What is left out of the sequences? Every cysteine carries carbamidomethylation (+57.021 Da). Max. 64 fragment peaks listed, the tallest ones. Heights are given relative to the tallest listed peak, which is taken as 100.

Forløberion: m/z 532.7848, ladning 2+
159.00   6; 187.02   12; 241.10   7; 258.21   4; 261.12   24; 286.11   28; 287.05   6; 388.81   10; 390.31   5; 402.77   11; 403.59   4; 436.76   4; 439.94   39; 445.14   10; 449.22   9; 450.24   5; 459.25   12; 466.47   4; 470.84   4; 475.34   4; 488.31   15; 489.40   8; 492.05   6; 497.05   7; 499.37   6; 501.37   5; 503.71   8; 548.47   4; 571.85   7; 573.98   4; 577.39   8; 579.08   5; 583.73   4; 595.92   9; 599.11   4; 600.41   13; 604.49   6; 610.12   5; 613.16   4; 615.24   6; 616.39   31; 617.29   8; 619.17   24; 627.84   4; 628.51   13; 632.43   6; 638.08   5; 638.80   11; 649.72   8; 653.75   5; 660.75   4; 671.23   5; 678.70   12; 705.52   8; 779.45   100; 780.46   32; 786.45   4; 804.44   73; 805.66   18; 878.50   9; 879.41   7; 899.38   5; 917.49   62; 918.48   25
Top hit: DAVYQKVIE
Chance of being right: 0.99
Bonds covered: 7 of 8
Precursor neutral mass: 1063.555 Da
Order taken from the database: K6-V7
Assigned peaks: 261.12 y2 | 488.31 y4 | 616.39 y5 | 779.45 y6 | 390.31 y6(2+) | 878.50 y7 | 439.94 y7(2+) | 475.34 y8(2+) | 187.02 b2 | 286.11 b3 | 449.22 b4 | 577.39 b5 | 804.44 b7 | 402.77 b7(2+) | 917.49 b8 | 459.25 b8(2+) | 786.45 b7-H2O | 159.00 a2 | 258.21 a3 | 617.29 y5 M+1 | 780.46 y6 M+1 | 918.48 b8 M+1

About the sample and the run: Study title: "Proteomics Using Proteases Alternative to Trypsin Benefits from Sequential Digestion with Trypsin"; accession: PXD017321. Organism of origin: Schizosaccharomyces pombe OY26. Experimental condition: strain: oy26; material: whole cell lysate; extract: in-gel digest with AspN. Proteins were proteolysed with Asp-N. MS2 spectra: CID, acquired on LTQ Orbitrap Elite. Low-resolution MS/MS; allow 0.5 m/z on fragment masses.